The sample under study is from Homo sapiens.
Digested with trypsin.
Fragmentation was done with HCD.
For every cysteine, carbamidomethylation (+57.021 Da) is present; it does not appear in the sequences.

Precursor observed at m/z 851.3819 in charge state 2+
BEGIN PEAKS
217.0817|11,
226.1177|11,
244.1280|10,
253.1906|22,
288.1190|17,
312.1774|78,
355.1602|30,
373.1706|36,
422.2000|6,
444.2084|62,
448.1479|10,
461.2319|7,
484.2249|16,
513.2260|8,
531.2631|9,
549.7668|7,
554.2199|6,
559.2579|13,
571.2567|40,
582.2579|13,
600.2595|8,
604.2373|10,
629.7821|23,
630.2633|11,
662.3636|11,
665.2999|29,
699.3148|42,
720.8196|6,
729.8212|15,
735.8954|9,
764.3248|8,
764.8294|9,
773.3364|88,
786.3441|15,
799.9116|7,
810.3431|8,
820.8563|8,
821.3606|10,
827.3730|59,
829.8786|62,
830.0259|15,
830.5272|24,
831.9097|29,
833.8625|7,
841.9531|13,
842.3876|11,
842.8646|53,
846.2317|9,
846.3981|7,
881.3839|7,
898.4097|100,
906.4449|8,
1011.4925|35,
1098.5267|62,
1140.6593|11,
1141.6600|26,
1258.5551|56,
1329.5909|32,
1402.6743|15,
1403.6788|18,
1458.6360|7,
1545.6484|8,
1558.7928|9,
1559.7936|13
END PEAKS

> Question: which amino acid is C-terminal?
Residue: arginine (R).

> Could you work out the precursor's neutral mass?
The value is 1700.749 Da, the product of (m/z − 1.00728) and 2.

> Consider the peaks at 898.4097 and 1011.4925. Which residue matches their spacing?
The separation is 113.0828, consistent with leucine or isoleucine (L/I) at residue mass 113.0841.

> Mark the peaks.
y2+ +HR: 312.1774
y4+ +GD: 484.2249
y5+ +S: 571.2567
y6+ +Q: 699.3148
y7+ +Q: 827.3730
y8+ +A: 898.4097
y9+ +L: 1011.4925
y10+ +S: 1098.5267
y10++: 549.7668
y11+ +C: 1258.5551
y11++: 629.7821
y12+ +A: 1329.5909
y12++: 665.2999
y13+ +E: 1458.6360
y13++: 729.8212
y14++ +S: 773.3364
b2+ +(+43.01)-IS: 244.1280
b3+ +E: 373.1706
b4+ +A: 444.2084
b5+ +C: 604.2373
b14++: 764.3248
y7-NH3+: 810.3431
y8-NH3+: 881.3839
y13-H2O++: 720.8196
y14-NH3++: 764.8294
b2-H2O+: 226.1177
b3-H2O+: 355.1602
b7-H2O+: 786.3441
p-NH3++: 842.8646
internal SE: 217.0817
internal SEA: 288.1190
internal SEAC: 448.1479

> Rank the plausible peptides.
(+43.01)-ISEACSLAQQSGDHR
Confidence: 0.99